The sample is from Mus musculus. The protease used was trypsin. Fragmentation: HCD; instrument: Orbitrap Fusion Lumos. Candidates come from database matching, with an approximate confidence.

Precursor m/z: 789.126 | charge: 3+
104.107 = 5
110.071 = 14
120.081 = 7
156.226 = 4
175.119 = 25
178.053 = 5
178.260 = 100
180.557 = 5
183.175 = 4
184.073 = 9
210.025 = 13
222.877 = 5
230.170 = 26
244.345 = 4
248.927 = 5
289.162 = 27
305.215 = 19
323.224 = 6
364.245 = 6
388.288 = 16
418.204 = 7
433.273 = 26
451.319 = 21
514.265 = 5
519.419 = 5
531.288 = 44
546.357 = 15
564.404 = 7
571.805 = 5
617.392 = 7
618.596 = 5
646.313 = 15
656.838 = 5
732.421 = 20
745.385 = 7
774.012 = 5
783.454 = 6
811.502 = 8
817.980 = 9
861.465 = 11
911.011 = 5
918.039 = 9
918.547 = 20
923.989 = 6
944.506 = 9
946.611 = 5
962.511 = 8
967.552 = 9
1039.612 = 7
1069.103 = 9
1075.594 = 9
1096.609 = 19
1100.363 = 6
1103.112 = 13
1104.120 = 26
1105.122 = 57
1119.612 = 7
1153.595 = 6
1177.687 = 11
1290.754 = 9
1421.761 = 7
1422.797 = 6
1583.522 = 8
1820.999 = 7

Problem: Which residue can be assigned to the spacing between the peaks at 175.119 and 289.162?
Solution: It works out to 114.043, which fits asparagine (N) (residue mass 114.043).

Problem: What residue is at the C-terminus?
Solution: Arginine, written R.

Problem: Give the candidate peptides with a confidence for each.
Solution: (+304.21)-QLADETLLK(+304.21)VDLENR
Posterior probability: 0.99

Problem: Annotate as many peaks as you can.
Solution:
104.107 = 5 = ?
110.071 = 14 = ?
120.081 = 7 = ?
156.226 = 4 = ?
175.119 = 25 = y1
178.053 = 5 = ?
178.260 = 100 = ?
180.557 = 5 = ?
183.175 = 4 = ?
184.073 = 9 = ?
210.025 = 13 = ?
222.877 = 5 = ?
230.170 = 26 = ?
244.345 = 4 = ?
248.927 = 5 = ?
289.162 = 27 = y2
305.215 = 19 = whole tag
323.224 = 6 = ?
364.245 = 6 = ?
388.288 = 16 = ?
418.204 = 7 = y3
433.273 = 26 = b1
451.319 = 21 = ?
514.265 = 5 = y4-17
519.419 = 5 = ?
531.288 = 44 = y4
546.357 = 15 = b2
564.404 = 7 = ?
571.805 = 5 = ?
617.392 = 7 = b3
618.596 = 5 = ?
646.313 = 15 = y5
656.838 = 5 = ?
732.421 = 20 = b4
745.385 = 7 = y6
774.012 = 5 = ?
783.454 = 6 = p-17^3+
811.502 = 8 = ?
817.980 = 9 = ?
861.465 = 11 = b5
911.011 = 5 = ?
918.039 = 9 = b11^2+
918.547 = 20 = b11^2+ isotope
923.989 = 6 = ?
944.506 = 9 = b6-18
946.611 = 5 = ?
962.511 = 8 = b6
967.552 = 9 = ?
1039.612 = 7 = ?
1069.103 = 9 = ?
1075.594 = 9 = b7
1096.609 = 19 = ?
1100.363 = 6 = ?
1103.112 = 13 = ?
1104.120 = 26 = ?
1105.122 = 57 = ?
1119.612 = 7 = ?
1153.595 = 6 = ?
1177.687 = 11 = y7
1290.754 = 9 = ?
1421.761 = 7 = ?
1422.797 = 6 = ?
1583.522 = 8 = ?
1820.999 = 7 = ?